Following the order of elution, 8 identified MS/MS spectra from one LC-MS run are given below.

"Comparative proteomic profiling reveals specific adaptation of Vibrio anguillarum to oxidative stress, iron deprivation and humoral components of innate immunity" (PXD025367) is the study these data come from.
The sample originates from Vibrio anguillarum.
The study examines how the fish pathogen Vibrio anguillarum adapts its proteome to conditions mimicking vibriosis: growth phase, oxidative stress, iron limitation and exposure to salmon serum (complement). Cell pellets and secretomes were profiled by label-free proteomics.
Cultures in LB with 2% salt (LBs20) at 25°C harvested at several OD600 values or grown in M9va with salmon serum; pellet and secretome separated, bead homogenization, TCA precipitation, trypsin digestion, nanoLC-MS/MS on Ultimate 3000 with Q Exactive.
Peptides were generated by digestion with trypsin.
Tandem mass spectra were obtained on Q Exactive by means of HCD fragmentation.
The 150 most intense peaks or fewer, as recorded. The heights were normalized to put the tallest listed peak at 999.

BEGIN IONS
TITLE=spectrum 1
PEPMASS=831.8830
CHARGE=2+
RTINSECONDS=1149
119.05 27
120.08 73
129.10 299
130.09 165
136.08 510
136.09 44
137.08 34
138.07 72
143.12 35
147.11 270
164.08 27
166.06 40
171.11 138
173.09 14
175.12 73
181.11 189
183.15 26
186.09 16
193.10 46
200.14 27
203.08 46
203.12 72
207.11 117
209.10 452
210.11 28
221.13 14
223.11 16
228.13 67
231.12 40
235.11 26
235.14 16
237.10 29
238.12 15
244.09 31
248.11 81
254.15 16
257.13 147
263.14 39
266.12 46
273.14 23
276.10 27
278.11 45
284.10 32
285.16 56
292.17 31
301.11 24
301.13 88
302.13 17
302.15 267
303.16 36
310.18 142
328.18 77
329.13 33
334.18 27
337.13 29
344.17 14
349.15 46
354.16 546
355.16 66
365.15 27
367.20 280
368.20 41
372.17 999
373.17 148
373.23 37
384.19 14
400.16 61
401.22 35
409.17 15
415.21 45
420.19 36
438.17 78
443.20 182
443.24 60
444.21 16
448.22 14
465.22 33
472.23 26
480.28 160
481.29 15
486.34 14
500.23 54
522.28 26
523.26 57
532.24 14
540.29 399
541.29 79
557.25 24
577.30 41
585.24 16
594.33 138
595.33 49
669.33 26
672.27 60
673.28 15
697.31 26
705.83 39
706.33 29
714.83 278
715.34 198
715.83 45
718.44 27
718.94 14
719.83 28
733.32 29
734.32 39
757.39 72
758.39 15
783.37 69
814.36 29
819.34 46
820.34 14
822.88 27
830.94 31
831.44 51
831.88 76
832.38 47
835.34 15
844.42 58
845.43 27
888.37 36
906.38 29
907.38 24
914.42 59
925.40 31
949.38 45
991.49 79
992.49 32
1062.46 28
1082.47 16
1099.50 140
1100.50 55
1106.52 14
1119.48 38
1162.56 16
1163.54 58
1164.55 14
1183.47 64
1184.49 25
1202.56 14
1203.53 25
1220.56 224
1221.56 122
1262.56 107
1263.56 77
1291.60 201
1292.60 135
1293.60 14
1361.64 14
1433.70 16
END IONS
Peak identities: Imm-F at 120.08, y1-H2O at 129.10, y1-NH3 at 130.09, Imm-Y at 136.08, Imm-Y+i at 137.08, int LG-CO at 143.12, y1 at 147.11, int LG at 171.11, int HA-CO at 181.11, int AGG at 186.09, int NL-CO at 200.14, a2 at 207.11, int HA at 209.10, int HA+i at 210.11, int NL at 228.13, b2 at 235.11, int HAG at 266.12, int YH-CO at 273.14, int YN at 278.11, int NLG at 285.16, y2-H2O at 292.17, int AGGD at 301.11, int YH at 301.13, int YH+i at 302.13, y2 at 310.18, int LGY at 334.18, a3 at 344.17, b3-H2O at 354.16, b3-H2O+i at 355.16, int SYN at 365.15, y3 at 367.20, y3+i at 368.20, b3 at 372.17, b3+i at 373.17, a4 at 415.21, b4 at 443.20, b4+i at 444.21, int YNLG at 448.22, a5 at 472.23, y4 at 480.28, y4+i at 481.29, b5 at 500.23, b6 at 557.25, y5-NH3 at 577.30, y5 at 594.33, y5+i at 595.33, b7 at 672.27, b7+i at 673.28, y13-H2O²⁺ at 705.83, y13-H2O²⁺+i at 706.33, y13²⁺ at 714.83, y13²⁺+i at 715.34, y13²⁺+2i at 715.83, y6 at 757.39, y6+i at 758.39, b8 at 819.34, b8+i at 820.34, parent-H2O²⁺ at 822.88, parent²⁺ at 831.88, parent²⁺+i at 832.38, y7 at 844.42, y7+i at 845.43, b9-H2O at 888.37, b9 at 906.38, b9+i at 907.38, y8 at 991.49, y8+i at 992.49, y9 at 1106.52, y10 at 1163.54, y10+i at 1164.55, b11 at 1183.47, y11-NH3 at 1203.53, y11 at 1220.56, y11+i at 1221.56, y12 at 1291.60, y12+i at 1292.60, y12+2i at 1293.60
Matches: {"AYHAGGDFSYNLGYK": "99%"}
Matched intensity: 69%
Residues whose order the peaks leave open: A1-Y2

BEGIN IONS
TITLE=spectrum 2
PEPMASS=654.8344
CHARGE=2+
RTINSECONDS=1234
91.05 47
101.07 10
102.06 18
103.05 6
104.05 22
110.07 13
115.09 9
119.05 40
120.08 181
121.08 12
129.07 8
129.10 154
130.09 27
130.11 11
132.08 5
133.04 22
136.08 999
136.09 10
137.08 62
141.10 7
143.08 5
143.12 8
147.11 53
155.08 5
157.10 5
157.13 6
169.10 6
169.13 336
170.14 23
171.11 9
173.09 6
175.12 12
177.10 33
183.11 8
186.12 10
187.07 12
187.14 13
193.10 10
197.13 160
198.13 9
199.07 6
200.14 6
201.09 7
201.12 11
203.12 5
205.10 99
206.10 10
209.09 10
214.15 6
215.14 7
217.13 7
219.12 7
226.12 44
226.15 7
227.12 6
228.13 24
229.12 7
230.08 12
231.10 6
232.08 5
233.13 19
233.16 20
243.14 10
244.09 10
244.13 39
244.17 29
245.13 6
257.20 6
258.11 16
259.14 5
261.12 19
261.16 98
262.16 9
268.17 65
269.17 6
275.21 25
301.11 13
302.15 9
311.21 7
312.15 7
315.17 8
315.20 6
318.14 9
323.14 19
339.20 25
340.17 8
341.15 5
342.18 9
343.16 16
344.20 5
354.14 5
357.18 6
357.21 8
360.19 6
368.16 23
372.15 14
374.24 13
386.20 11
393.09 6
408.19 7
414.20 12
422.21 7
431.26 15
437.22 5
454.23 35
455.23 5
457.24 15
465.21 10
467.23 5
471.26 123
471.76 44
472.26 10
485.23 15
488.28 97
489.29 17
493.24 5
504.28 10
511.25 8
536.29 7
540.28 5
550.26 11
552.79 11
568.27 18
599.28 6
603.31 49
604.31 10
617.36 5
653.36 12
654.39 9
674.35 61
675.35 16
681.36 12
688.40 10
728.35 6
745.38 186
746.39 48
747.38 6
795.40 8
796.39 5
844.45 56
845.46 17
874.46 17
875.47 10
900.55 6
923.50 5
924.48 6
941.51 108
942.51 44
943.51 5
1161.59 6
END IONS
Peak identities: int AA-CO at 115.09, Imm-F at 120.08, Imm-F+i at 121.08, y1-H2O at 129.10, y1-NH3 at 130.09, y1-H2O+i at 130.11, Imm-Y at 136.08, Imm-Y+i at 137.08, int AA at 143.08, int VA-CO at 143.12, y1 at 147.11, int PV-CO at 169.13, int PV-CO+i at 170.14, int VA at 171.11, a2 at 177.10, int AD at 187.07, int PV at 197.13, int PV+i at 198.13, int IN-CO at 200.14, b2 at 205.10, b2+i at 206.10, int IN at 228.13, int DGG at 230.08, int YP-CO at 233.13, y2-H2O at 243.14, int ADG at 244.09, y2-NH3 at 244.13, y2-NH3+i at 245.13, int AAD at 258.11, int YP at 261.12, y2 at 261.16, y2+i at 262.16, int PVA at 268.17, int PVA+i at 269.17, int ADGG at 301.11, int GYP at 318.14, int PVAA at 339.20, a3 at 340.17, int GGIN at 342.18, int DGGI at 343.16, int VAAD at 357.18, y3-NH3 at 357.21, int YPV at 360.19, b3 at 368.16, y3 at 374.24, y4 at 431.26, a4 at 437.22, int PVAAD at 454.23, int PVAAD+i at 455.23, b4 at 465.21, y10²⁺ at 471.26, y10²⁺+i at 471.76, y10²⁺+2i at 472.26, y5 at 488.28, y5+i at 489.29, int PVAADG at 511.25, y11²⁺ at 552.79, y6 at 603.31, y6+i at 604.31, y7 at 674.35, y7+i at 675.35, y8-NH3 at 728.35, y8 at 745.38, y8+i at 746.39, y8+2i at 747.38, y9 at 844.45, y9+i at 845.46, y10-H2O at 923.50, y10-NH3 at 924.48, y10 at 941.51, y10+i at 942.51, y10+2i at 943.51, y12 at 1161.59
Matches: {"FGYPVAADGGINK": "99%"}
Matched intensity: 82%
Residues whose order the peaks leave open: none
Apparently also in the isolation window: IDKITLNMGVGEAINDKK (3+), giving b2 at 229.12, y2 at 275.21, y4 at 504.28, y5 at 617.36, y6 at 688.40, y8 at 874.46

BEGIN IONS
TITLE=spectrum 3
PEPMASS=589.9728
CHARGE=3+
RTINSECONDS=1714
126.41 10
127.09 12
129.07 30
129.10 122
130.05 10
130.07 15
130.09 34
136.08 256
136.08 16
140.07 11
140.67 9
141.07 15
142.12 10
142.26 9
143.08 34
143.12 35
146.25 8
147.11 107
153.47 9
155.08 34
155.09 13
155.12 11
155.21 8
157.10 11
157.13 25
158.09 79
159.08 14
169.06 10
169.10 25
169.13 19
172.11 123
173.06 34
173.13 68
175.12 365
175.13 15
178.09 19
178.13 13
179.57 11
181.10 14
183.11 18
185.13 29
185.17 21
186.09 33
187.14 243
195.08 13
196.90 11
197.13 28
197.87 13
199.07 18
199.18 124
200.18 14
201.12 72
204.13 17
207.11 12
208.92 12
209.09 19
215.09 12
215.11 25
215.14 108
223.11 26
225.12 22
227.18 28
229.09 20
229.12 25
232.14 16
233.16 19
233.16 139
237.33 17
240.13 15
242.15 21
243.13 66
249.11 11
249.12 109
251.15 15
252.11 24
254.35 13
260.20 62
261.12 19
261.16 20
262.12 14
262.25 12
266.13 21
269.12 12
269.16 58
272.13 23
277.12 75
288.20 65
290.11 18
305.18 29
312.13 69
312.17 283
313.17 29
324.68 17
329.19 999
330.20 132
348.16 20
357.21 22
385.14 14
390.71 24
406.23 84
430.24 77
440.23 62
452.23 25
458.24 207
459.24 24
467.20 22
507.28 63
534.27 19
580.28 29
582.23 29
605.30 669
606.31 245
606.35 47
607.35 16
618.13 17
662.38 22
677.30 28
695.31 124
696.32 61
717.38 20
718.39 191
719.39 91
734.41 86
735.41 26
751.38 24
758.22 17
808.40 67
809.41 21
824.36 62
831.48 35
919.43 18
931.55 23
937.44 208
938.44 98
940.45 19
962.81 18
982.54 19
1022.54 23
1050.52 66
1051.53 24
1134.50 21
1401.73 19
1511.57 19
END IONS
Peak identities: int PG-CO at 127.09, int PG at 155.08, y1-NH3 at 158.09, a2 at 173.13, y1 at 175.12, b2-H2O at 183.11, int LI-CO at 199.18, int LI-CO+i at 200.18, b2 at 201.12, y2-NH3 at 215.11, int LE-H2O at 225.12, int LI at 227.18, int DL at 229.12, y2 at 232.14, int IF-CO at 233.16, int LE at 243.13, int FE-CO at 249.12, int NH at 252.11, int IF at 261.16, int HQ at 266.13, int FE at 277.12, y3-NH3 at 312.17, y3-NH3+i at 313.17, y3 at 329.19, y3+i at 330.20, b6²⁺ at 348.16, y4-H2O at 440.23, b4 at 452.23, y4 at 458.24, y4+i at 459.24, int SNHQ at 467.20, b5 at 580.28, y5 at 605.30, y5+i at 606.31, b6-H2O at 677.30, b6 at 695.31, b6+i at 696.32, y6 at 718.39, y6+i at 719.39, b7 at 808.40, b7+i at 809.41, y7 at 831.48, b8-H2O at 919.43, b8 at 937.44, b8+i at 938.44, b9 at 1050.52, b9+i at 1051.53
Matches: {"LSNHQDLELIFEPGR": "99%"}
Matched intensity: 63%
Protein's organism: Vibrio anguillarum
Residues whose order the peaks leave open: L1-S2, N3-H4
Apparently also in the isolation window: TLETDGYAAIQVTTGTK (3+), giving y1 at 147.11, b2 at 215.14, y3 at 305.18, y4 at 406.23, y5 at 507.28, y6 at 606.35, y7 at 734.41

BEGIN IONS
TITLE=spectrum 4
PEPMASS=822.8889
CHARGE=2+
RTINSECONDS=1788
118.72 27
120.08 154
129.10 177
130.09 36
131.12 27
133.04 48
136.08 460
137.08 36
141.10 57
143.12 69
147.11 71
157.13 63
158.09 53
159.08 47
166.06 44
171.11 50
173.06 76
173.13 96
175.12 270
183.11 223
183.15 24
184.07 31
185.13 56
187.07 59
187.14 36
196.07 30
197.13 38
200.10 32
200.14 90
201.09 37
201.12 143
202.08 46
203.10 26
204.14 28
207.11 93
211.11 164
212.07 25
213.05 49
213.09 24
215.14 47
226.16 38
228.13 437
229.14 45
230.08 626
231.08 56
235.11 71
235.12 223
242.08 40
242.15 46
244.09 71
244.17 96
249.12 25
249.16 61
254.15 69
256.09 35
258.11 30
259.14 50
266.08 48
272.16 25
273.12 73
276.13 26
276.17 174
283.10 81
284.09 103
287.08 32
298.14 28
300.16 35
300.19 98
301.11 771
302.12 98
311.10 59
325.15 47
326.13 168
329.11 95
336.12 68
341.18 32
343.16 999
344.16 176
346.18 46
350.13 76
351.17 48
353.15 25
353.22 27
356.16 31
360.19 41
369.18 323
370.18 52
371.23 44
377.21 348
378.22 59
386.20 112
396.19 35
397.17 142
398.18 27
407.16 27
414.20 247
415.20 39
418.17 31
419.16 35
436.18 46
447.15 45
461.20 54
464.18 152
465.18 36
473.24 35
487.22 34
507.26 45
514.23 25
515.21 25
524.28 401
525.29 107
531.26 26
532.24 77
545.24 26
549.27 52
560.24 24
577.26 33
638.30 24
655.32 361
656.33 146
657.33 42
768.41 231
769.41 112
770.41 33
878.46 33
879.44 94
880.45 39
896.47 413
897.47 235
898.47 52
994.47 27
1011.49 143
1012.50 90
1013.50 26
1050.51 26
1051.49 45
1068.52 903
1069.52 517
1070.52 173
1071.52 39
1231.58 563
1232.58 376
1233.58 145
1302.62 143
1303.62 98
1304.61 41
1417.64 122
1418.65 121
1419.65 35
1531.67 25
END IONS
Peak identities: Imm-F at 120.08, Imm-Y at 136.08, Imm-Y+i at 137.08, y1-NH3 at 158.09, int DA-CO at 159.08, int GD at 173.06, y1 at 175.12, int DA at 187.07, a2 at 200.14, int ND-CO at 202.08, int TT at 203.10, int AY-CO at 207.11, b2-NH3 at 211.11, b2 at 228.13, b2+i at 229.14, int ND at 230.08, int ND+i at 231.08, int AY at 235.11, int QL at 242.15, int DQ at 244.09, int FT at 249.12, y2-NH3 at 259.14, y2 at 276.17, int NDA at 301.11, int NDA+i at 302.12, b3-H2O at 325.15, b3-NH3 at 326.13, int YGD at 336.12, b3 at 343.16, b3+i at 344.16, int DAY at 350.13, y3-NH3 at 360.19, y3 at 377.21, y3+i at 378.22, a4 at 386.20, b4-H2O at 396.19, b4-NH3 at 397.17, b4-NH3+i at 398.18, int DAYG at 407.16, b4 at 414.20, b4+i at 415.20, int NDAY at 464.18, int NDAY+i at 465.18, y4-NH3 at 507.26, y4 at 524.28, y4+i at 525.29, a5 at 549.27, b5-NH3 at 560.24, b5 at 577.26, y5-NH3 at 638.30, y5 at 655.32, y5+i at 656.33, y5+2i at 657.33, y6 at 768.41, y6+i at 769.41, y6+2i at 770.41, y7-H2O at 878.46, y7-NH3 at 879.44, y7-NH3+i at 880.45, y7 at 896.47, y7+i at 897.47, y7+2i at 898.47, y8-NH3 at 994.47, y8 at 1011.49, y8+i at 1012.50, y8+2i at 1013.50, y9-H2O at 1050.51, y9-NH3 at 1051.49, y9 at 1068.52, y9+i at 1069.52, y9+2i at 1070.52, y9+3i at 1071.52, y10 at 1231.58, y10+i at 1232.58, y10+2i at 1233.58, y11 at 1302.62, y11+i at 1303.62, y11+2i at 1304.61, y12 at 1417.64, y12+i at 1418.65, y12+2i at 1419.65, y13 at 1531.67
Matches: {"INDAYGDQLMFTTR": "99%"}
Matched intensity: 77%
Residues whose order the peaks leave open: none

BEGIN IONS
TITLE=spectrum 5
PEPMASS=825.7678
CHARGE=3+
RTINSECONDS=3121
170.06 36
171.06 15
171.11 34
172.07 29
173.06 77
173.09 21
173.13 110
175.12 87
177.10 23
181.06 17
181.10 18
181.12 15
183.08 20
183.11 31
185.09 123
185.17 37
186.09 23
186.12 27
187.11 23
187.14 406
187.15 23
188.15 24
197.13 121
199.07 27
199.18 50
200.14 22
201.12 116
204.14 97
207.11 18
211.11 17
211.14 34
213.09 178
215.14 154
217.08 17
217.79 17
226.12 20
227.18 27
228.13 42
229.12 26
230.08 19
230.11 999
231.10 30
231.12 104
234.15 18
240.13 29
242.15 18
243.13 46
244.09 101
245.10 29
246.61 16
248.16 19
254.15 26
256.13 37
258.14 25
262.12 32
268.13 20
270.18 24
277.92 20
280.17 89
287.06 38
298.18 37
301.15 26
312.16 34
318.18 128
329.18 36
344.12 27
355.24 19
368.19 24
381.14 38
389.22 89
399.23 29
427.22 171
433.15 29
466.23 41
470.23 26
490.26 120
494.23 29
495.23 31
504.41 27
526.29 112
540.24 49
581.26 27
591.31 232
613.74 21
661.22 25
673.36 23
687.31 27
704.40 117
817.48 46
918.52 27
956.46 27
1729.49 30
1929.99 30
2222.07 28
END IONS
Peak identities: y2-H2O at 186.12, y2-NH3 at 187.11, a2 at 187.14, a2+i at 188.15, b2-H2O at 197.13, y2 at 204.14, b2 at 215.14, int PVG at 254.15, int LPS-H2O at 280.17, int LPS at 298.18, y3-NH3 at 301.15, y3 at 318.18, int GNGD at 344.12, int PVGN at 368.19, y4 at 389.22, b4 at 399.23, int PSIE at 427.22, y5 at 490.26, int PSIEV at 526.29, int PVGNGD at 540.24, y6 at 591.31, int PSIEVF at 673.36, y7 at 704.40, y8 at 817.48, y9 at 918.52
Matches: {"TLPSIEVFPVGNGDMTLITTANGK": "90%"}
Matched intensity: 39%
Residues whose order the peaks leave open: T1-L2, P3-S4, I5-M15, G23-K24

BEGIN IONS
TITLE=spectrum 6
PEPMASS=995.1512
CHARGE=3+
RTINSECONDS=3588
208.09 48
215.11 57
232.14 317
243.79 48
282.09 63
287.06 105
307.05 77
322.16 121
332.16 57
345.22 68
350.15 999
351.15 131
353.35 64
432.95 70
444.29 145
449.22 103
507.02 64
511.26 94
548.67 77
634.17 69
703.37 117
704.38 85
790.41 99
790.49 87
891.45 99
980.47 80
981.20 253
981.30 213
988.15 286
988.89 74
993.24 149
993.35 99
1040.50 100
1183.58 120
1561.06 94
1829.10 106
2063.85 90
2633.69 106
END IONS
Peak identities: y2-NH3 at 215.11, y2 at 232.14, a2 at 322.16, y3 at 345.22, b2 at 350.15, b2+i at 351.15, y4 at 444.29, b3 at 449.22, int PVWQ at 511.26, y7 at 703.37, y7+i at 704.38, y8 at 790.41, y9 at 891.45
Matches: {"YWVPVWQGDDNQSLLGFSTSGSDVLGR": "90%"}
Matched intensity: 48%
Residues whose order the peaks leave open: Y1-W2, P4-S18, G21-D23, G26-R27

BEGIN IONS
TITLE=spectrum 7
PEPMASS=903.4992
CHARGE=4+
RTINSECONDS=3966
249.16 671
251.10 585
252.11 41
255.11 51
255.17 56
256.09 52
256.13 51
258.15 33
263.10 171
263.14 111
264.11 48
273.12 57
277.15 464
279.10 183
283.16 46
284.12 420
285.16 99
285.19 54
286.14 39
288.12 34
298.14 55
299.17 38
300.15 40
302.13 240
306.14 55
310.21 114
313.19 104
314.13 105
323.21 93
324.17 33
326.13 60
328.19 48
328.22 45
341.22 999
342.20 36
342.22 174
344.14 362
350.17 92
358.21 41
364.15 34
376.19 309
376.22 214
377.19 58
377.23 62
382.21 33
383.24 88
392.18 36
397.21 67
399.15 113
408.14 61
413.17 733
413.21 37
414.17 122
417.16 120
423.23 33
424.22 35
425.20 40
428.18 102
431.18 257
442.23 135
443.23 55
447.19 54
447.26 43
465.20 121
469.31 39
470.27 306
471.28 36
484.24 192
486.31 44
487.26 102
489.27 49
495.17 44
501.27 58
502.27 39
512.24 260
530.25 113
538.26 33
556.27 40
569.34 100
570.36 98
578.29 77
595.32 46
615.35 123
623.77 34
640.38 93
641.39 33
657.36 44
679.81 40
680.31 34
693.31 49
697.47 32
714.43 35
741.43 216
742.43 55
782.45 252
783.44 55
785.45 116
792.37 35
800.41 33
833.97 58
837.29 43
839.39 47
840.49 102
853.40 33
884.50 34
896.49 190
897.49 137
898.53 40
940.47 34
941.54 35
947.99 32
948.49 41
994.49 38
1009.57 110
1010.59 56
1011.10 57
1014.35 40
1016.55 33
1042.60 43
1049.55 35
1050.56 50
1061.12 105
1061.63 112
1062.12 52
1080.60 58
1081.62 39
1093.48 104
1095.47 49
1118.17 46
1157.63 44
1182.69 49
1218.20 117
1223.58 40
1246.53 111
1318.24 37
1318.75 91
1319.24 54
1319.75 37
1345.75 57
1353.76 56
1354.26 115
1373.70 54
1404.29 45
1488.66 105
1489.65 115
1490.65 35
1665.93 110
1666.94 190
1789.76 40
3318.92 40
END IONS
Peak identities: int ANS-H2O at 255.11, int ANS at 273.12, int DSV-H2O at 284.12, int VAN at 285.16, int SAE at 288.12, int AIN at 299.17, int EVA at 300.15, int DSV at 302.13, int LTL-H2O at 310.21, int PDT at 314.13, y3-H2O at 323.21, b3-H2O at 326.13, int LTL at 328.22, y3 at 341.22, int IEV at 342.20, y3+i at 342.22, b3 at 344.14, int SVY at 350.17, int PFI at 358.21, int VYI at 376.22, int VYI+i at 377.23, b4-H2O at 413.17, b4-H2O+i at 414.17, int NPDT at 428.18, b4 at 431.18, int PDTK at 442.23, int PDTK+i at 443.23, int YIVA at 447.26, int DSVY at 465.20, y4 at 469.31, int IKPF at 486.31, int PFIE at 487.26, int FIEV at 489.27, b5-H2O at 512.24, b5 at 530.25, y5 at 570.36, int PFIEVA at 657.36, b6 at 693.31, y7 at 782.45, y8 at 896.49, y8+i at 897.49, y9 at 1009.57, y19²⁺ at 1061.12, y19²⁺+i at 1061.63, y19²⁺+2i at 1062.12, y10 at 1080.60, y24²⁺ at 1318.24, y24²⁺+i at 1318.75, y24²⁺+2i at 1319.24, y24²⁺+3i at 1319.75, y25²⁺ at 1353.76, y25²⁺+i at 1354.26, y15 at 1665.93, y15+i at 1666.94
Matches: {"DIDSVYIVANSAELTLIKPFIEVAINPDTKPPK": "90%"}
Matched intensity: 49%
Protein's organism: Vibrio anguillarum
Residues whose order the peaks leave open: D1-D3, I7-V8, N10-L14, T15-K18, P19-V23, P27-D28, P31-K33

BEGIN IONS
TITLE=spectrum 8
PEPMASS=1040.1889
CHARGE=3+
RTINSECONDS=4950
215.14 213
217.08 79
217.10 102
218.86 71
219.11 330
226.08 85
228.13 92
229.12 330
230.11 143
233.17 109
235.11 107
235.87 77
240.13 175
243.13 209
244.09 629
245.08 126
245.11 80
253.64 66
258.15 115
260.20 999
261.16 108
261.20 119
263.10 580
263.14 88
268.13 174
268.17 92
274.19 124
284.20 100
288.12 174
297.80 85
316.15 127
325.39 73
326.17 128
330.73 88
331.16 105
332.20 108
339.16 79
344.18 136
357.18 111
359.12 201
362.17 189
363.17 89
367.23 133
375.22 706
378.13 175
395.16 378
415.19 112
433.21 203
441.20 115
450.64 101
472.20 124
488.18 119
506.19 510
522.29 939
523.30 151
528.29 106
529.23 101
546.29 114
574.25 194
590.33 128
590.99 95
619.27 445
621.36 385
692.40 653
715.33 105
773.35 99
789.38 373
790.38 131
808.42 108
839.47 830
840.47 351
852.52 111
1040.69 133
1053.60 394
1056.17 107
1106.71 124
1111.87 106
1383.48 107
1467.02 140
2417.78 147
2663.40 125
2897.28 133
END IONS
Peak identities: int TL at 215.14, int DE-CO at 217.08, int FA at 219.11, int LD at 229.12, int LF-CO at 233.17, a2 at 235.11, int GIS-H2O at 240.13, int LE at 243.13, int DQ at 244.09, int DE at 245.08, int GIS at 258.15, y2 at 260.20, int LF at 261.16, y2+i at 261.20, b2 at 263.10, int LGI at 284.20, int TAD at 288.12, int SLD at 316.15, int LET-H2O at 326.17, int LFA at 332.20, int LET at 344.18, int DQL at 357.18, int DDQ at 359.12, int VFD at 362.17, int VFD+i at 363.17, y3 at 375.22, b3 at 378.13, int AVFD at 433.21, int DDQL at 472.20, b4-H2O at 488.18, b4 at 506.19, y4 at 522.29, y4+i at 523.30, b5 at 619.27, y5 at 621.36, y6 at 692.40, b7 at 789.38, b7+i at 790.38, y7 at 839.47, y7+i at 840.47, y9 at 1053.60
Matches: {"FDDQLGISLDETTTTADLETLFAVFDIK": "90%"}
Matched intensity: 72%
Protein's organism: Vibrio anguillarum
Residues whose order the peaks leave open: F1-D2, G6-I7, S8-E19, T20-L21, I27-K28